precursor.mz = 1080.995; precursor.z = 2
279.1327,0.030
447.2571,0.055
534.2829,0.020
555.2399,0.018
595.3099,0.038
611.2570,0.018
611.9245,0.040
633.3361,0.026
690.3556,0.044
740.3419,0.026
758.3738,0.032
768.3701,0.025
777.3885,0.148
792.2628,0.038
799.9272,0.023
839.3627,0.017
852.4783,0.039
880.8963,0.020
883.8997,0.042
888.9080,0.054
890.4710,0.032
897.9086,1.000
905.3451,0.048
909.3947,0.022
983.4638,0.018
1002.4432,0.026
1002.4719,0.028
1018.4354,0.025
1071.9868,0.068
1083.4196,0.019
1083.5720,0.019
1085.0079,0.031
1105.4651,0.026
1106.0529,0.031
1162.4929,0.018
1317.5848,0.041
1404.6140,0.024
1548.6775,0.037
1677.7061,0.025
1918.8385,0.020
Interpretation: QILEEGSSSDIDEYYADVK 90%
Modified residues: none; Formula: C93H141N21O38; Explained intensity: 15%; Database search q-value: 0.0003; Precursor neutral mass: 2159.975 Da; Stretches of unproven order: Q1-E4, G6-S7, S9-I11, D12-E13, Y15-K19
Peak identities: {"1071.9868": "precursor-H2O^2", "1317.5848": "y11", "595.3099": "y5", "1548.6775": "y14", "758.3738": "y6", "1002.4432": "y8", "740.3419": "b7-NH3", "1677.7061": "y15", "1404.6140": "y12", "839.3627": "y15^2"}

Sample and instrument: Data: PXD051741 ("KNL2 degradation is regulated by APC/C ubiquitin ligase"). Taxon: Arabidopsis thaliana. Experimental condition: extract: IgG bead affinity purification, in-gel tryptic digest. The digestion used trypsin. Acquired on maXis.